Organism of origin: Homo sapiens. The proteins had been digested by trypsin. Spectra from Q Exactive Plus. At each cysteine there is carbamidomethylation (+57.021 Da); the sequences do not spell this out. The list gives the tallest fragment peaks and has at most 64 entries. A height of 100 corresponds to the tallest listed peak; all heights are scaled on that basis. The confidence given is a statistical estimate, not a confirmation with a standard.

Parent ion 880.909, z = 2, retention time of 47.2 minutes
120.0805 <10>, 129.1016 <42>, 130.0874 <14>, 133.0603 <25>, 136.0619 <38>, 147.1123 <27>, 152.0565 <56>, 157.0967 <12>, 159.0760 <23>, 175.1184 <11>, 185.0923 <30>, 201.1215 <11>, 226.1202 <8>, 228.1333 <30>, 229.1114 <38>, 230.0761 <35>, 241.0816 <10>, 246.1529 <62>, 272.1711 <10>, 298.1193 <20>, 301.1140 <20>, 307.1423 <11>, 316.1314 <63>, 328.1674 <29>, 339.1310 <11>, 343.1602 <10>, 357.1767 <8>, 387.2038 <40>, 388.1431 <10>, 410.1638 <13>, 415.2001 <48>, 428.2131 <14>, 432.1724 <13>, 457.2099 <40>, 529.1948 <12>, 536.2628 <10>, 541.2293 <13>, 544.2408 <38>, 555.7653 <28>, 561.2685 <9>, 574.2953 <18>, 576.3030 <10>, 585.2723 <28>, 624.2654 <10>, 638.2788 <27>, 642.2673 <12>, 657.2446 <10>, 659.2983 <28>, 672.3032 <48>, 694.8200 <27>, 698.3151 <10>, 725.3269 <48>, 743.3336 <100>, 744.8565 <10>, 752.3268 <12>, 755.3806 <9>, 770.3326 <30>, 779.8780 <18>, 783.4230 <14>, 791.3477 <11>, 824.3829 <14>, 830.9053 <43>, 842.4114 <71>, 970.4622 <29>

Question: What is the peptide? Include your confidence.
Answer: SPMVEQAVQTGSADNLN (prob. 99%)

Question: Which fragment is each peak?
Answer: 743.3336 [b7]; 842.4114 [b8]; 316.1314 [b3]; 672.3032 [b6]; 725.3269 [b7-18]; 415.2001 [b4]; 387.2038 [a4]; 457.2099 [y4-18]; 544.2408 [b5]; 228.1333 [y2-18]; 185.0923 [b2]; 970.4622 [b9]; 328.1674 [int. PMV]; 585.2723 [int. PMVEQ]; 133.0603 [y1]; 301.1140 [int. ADN]; 298.1193 [b3-18]; 824.3829 [b8-18]; 428.2131 [int. VEQA]; 157.0967 [a2]; 791.3477 [y8]; 343.1602 [y3-17]; 388.1431 [int. SADN]; 357.1767 [int. VEQ]